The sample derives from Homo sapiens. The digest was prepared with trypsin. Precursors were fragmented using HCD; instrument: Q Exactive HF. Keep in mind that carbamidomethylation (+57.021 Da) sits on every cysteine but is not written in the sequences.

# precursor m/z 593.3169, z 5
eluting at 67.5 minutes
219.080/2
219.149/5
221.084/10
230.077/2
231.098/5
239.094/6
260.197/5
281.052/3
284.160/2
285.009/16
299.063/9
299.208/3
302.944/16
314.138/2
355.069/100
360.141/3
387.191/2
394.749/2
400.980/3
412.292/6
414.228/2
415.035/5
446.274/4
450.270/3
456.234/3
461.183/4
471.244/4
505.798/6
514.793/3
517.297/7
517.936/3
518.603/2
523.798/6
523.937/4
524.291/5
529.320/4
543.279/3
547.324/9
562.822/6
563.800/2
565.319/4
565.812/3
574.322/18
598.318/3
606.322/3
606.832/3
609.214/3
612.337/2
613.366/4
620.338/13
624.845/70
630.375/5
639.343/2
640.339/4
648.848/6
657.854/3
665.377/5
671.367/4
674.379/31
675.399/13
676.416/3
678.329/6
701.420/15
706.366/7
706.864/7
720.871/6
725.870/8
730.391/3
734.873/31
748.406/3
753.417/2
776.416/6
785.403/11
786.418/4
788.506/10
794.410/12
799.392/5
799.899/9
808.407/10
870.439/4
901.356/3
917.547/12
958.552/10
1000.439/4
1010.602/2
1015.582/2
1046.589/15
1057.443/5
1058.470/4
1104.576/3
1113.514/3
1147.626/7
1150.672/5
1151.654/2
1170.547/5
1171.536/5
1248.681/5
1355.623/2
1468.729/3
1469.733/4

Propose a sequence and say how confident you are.
LGKIVDRIDNDGDGFVTTEELKTWIK
Estimated confidence: very strong

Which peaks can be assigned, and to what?
230.077  int. DN
231.098  int. TE
260.197  y2
299.208  b3
360.141  int. TEE
412.292  b4
446.274  y3
450.270  y7-H2O++
471.244  b13+++
505.798  b9++
514.793  y8-H2O++
523.798  y8++
547.324  y4
562.822  b10++
565.319  y9-H2O++
565.812  y9-NH3++
574.322  y9++
620.338  b11++
624.845  y10++
640.339  b12-NH3++
648.848  b12++
665.377  y11-H2O++
674.379  y11++
706.366  b13++
706.864  b13++ 13C
725.870  b14-H2O++
734.873  b14++
788.506  y6
799.899  b15-NH3++
808.407  b15++
917.547  y7
1010.602  b9
1046.589  y8
1147.626  y9
1248.681  y10
1468.729  b14
1469.733  b14 13C